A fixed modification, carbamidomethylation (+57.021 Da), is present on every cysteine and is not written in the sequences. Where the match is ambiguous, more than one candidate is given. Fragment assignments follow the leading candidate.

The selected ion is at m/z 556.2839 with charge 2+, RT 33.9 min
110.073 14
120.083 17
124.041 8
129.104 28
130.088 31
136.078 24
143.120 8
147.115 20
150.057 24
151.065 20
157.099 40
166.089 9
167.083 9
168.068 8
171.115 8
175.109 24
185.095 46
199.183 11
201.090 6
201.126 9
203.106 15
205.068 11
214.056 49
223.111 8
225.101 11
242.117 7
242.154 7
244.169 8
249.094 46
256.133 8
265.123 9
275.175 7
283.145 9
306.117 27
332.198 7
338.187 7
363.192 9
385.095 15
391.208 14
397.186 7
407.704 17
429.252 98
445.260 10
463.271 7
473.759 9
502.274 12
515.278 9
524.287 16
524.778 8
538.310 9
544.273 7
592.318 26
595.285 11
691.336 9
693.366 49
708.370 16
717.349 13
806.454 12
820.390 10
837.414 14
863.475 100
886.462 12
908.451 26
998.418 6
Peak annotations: 147.12: y1; 275.18: y3; 332.20: y4; 429.25: y5; 592.32: y6; 693.37: y7; 806.45: y8; 863.48: y9; 249.09: b2; 306.12: b3; 129.10: y1-18; 130.09: y1-17; 201.13: y2-17; 185.10: b2-64; 242.12: b3-64; 524.29: precursor-64^2; 283.15: int PGGA; 136.08: Imm-Y
Peptide call: TM[+15.9949]GLTYPGGAK [99%]
Mods: oxidation on M2
Theoretical neutral mass: 1110.5379 Da
Mass error: +13.8 ppm
Share of listed intensity explained: 49%
Backbone bonds with an ion: 8 of 10
Source protein: tRNA N6-adenosine threonylcarbamoyltransferase (tsaD, A0A1D2LWQ3)
Order not fixed by the main ion series: T1-M2, G9-A10
Probable co-eluting peptide: TTAELTMSEK (2+, m/z 555.78): 203.11: b2; 363.19: y3; 595.29: y5; 708.37: y6; 837.41: y7; 908.45: y8

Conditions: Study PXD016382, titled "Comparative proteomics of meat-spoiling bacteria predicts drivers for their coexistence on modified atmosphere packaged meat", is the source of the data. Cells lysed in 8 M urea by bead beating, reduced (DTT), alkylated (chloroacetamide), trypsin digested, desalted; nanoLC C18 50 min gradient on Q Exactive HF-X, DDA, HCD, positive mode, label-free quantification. Recorded for this sample: material: bacterial cells; medium: meat simulation medium; time: exponential growth phase. The digest was prepared with trypsin. The peptide ions were fragmented by HCD; the mass spectrometer was Q Exactive HF-X.